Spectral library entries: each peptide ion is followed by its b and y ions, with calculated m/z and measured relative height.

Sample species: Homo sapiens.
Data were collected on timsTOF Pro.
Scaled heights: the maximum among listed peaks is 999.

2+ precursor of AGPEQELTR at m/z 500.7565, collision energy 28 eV
355.161[972] "b4"
389.251[837] "y3"
518.293[900] "y4"
646.352[999] "y5"
775.394[900] "y6"
872.447[531] "y7"
929.469[387] "y8"

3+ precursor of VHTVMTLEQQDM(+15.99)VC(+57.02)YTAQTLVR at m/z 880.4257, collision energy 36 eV
568.291[703] "b5"
616.378[623] "y5"
687.415[999] "y6"
715.326[743] "b12^2"
736.847[727] "y12^2"
782.423[599] "b7"
788.462[344] "y7"
800.877[863] "y13^2"
911.466[591] "b8"
951.526[631] "y8"
1039.524[272] "b9"
1111.557[527] "y9"
1210.625[384] "y10"

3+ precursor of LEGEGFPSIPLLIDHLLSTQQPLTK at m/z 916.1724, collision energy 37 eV
300.155[788] "b3"
429.198[601] "b4"
633.288[682] "b6"
902.494[406] "y8"
909.030[999] "y16^2"
930.457[162] "b9"
1015.578[585] "y9"
1057.615[901] "y19^2"
1253.678[731] "b12"

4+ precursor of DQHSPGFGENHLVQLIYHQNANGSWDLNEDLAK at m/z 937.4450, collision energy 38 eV
331.234[447] "y3"
381.152[61] "b3"
468.184[325] "b4"
565.237[741] "b5"
575.304[484] "y5"
603.750[729] "b11^2"
622.258[650] "b6"
660.292[576] "b12^2"
689.346[545] "y6"
709.826[999] "b13^2"
802.430[834] "y7"
830.397[723] "b15^2"
837.890[472] "y15^2"
917.457[135] "y8"
955.390[257] "b9"
968.471[159] "b17^2"
1044.493[938] "y18^2"
1247.590[472] "y11"
1271.140[870] "y22^2"
1279.102[509] "b23^2"
1319.576[435] "b12"
1432.670[405] "y13"

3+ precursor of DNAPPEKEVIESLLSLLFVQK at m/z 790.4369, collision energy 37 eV
474.300[563] "y8^2"
521.308[633] "y4"
611.801[830] "b11^2"
634.392[457] "y5"
655.317[598] "b12^2"
747.476[535] "y6"
752.357[957] "b7"
768.401[324] "b14^2"
811.917[844] "b15^2"
834.508[394] "y7"
881.400[253] "b8"
947.592[999] "y8"
980.468[605] "b9"
1093.552[422] "b10"
1276.751[520] "y11"
1309.627[134] "b12"

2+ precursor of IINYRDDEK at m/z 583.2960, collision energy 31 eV
276.155[878] "y2"
391.182[971] "y3"
660.383[215] "b5"
775.410[738] "b6"
825.374[999] "y6"
890.437[719] "b7"
939.417[738] "y7"
1052.501[504] "y8"

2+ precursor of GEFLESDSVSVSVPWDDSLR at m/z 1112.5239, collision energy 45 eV
334.140[530] "b3"
447.224[550] "b4"
576.266[816] "b5"
663.298[489] "b6"
778.325[401] "b7"
888.421[781] "y7"
964.426[394] "b9"
987.489[224] "y8"
1051.458[999] "b10"
1074.521[380] "y9"
1237.558[129] "b12"
1260.622[251] "y11"
1336.627[75] "b13"
1359.690[238] "y12"

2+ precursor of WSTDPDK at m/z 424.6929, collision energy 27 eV
262.140[301] "y2"
359.193[999] "y3"
474.219[246] "y4"
490.193[64] "b4"
575.267[345] "y5"
662.299[379] "y6"

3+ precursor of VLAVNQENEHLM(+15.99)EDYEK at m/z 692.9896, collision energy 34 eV
213.160[212] "b2"
284.197[281] "b3"
383.265[242] "b4"
439.219[224] "y3"
554.246[307] "y4"
662.280[362] "y10^2"
683.288[67] "y5"
726.801[210] "y11^2"
754.409[150] "b7"
790.830[205] "y12^2"
830.324[240] "y6"
847.852[641] "y13^2"
897.386[360] "y14^2"
901.407[242] "b15^2"
932.905[999] "y15^2"
943.408[208] "y7"
989.447[208] "y16^2"
1080.467[99] "y8"
1209.509[148] "y9"
1323.552[85] "y10"

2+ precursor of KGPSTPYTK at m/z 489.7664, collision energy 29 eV
411.224[999] "y3"
471.256[701] "b5"
508.277[660] "y4"
609.324[508] "y5"
731.372[508] "b7"
793.409[572] "y7"
832.420[435] "b8"
850.430[508] "y8"